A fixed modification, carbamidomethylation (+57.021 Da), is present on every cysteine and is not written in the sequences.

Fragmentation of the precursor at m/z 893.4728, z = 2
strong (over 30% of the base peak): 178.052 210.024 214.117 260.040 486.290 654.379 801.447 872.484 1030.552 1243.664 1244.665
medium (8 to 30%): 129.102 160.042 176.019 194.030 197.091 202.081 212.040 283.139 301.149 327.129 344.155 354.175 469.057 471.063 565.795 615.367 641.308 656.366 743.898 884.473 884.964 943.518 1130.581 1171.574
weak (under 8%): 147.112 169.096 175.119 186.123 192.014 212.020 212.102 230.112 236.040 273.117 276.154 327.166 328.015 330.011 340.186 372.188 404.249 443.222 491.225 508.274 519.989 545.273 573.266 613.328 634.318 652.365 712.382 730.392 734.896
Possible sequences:
1) ALDKLDGTEIN(+0.98)GRNIR, probability 45%
Peak assignments: 175.119 (y1), 615.367 (y5), 730.392 (y6), 1130.581 (y10), 565.795 (y10^2), 743.898 (y13^2), 656.366 (b6), 1171.574 (b11), 734.896 (y13-H2O^2), 884.473 (parent-H2O^2), 884.964 (parent-NH3^2)

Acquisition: Organisms in this study: Homo sapiens and Mus musculus. Protease for the digest: trypsin. Note that the instrument was Q Exactive.